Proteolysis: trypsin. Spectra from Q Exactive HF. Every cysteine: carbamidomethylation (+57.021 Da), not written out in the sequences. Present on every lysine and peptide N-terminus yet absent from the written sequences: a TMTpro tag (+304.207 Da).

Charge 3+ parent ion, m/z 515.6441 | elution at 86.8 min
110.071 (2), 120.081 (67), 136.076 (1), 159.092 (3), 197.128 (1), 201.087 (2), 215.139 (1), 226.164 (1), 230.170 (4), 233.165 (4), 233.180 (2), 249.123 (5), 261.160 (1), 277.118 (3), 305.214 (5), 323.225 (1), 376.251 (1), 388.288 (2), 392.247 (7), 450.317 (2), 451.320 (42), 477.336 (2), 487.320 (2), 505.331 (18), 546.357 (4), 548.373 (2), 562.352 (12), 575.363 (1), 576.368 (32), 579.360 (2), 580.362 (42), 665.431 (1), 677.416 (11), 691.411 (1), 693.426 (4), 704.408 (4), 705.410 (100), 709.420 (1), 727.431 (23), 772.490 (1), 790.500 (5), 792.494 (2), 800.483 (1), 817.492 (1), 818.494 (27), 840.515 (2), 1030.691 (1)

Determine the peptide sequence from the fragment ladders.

The neutral mass calculated from the precursor m/z 515.6441 and charge 3+ is 1543.910 Da.

y ladder from the C-terminus, baseline water + proton = 19.018:
y1 451.320: +432.302 = K(+304.21)
y2 580.362: +129.042 = E
y3 727.431: +147.069 = F
y4 840.515: +113.084 = L/I
Last y ion to MH+: 704.40 = an unread stretch

b series, read from the N-terminus, starting from a proton (1.007):
b1 392.247: +391.240 = S with the terminal +304.21
b2 505.331: +113.084 = L/I
b3 576.368: +71.037 = A
b4 705.410: +129.042 = E
b5 818.494: +113.084 = L/I
Step from the last b ion to MH+ less water: 708.41 = an unread stretch

The sequence assigned to this spectrum is SLAELFEK, and its computed mass is 1543.911 Da. Telling L from I takes more than these masses.

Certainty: 99%
Labelled peaks: {"immonium F": 120.081, "internal AE": 201.087, "y1^2": 226.164, "internal LF-CO": 233.165, "internal FE-CO": 249.123, "internal LF": 261.160, "internal FE": 277.118, "intact tag": 305.214, "b1": 392.247, "y1": 451.320, "a2": 477.336, "b2-H2O": 487.320, "b2": 505.331, "a3": 548.373, "y2-H2O": 562.352, "b3": 576.368, "y2": 580.362, "a4": 677.416, "b4": 705.410, "y3-H2O": 709.420, "y3": 727.431, "a5": 790.500, "b5-H2O": 800.483, "b5": 818.494, "y4": 840.515}